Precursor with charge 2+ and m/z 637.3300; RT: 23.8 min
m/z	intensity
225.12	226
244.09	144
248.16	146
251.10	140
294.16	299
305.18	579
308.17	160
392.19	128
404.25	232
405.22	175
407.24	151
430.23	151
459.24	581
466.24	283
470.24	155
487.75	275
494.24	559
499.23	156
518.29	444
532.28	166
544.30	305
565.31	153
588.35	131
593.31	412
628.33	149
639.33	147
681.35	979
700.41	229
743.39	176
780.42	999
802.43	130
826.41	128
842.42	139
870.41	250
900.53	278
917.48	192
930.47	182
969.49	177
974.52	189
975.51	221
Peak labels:
* 248.16 = y2
* 305.18 = y3
* 404.25 = y4
* 518.29 = y5
* 681.35 = y6
* 780.42 = y7
* 917.48 = y8
* 459.24 = y8²⁺
* 487.75 = y9²⁺
* 544.30 = y10²⁺
* 494.24 = b5
* 593.31 = b6
* 870.41 = b8
* 969.49 = b9
* 466.24 = a5
* 565.31 = a6
* 842.42 = a8
* 628.33 = p-H2O²⁺
* 294.16 = int. GHV
* 308.17 = int. IGH
* 407.24 = int. IGHV
Proposed peptide: GEIGHVYNVGTK
Probability: 99%
Modifications: none | Formula: C56H88N16O18 | Precursor mass error: -0.6 ppm | Intensity explained: 70% | Bonds covered: 9 of 11 | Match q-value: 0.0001 | Precursor neutral mass: 1272.645 Da

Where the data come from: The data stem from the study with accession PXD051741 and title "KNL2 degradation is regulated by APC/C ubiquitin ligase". organism=Arabidopsis thaliana. Conditions of this sample: extract: IgG bead affinity purification, in-gel tryptic digest. Proteolysis: trypsin. The experiment used maXis as its mass spectrometer.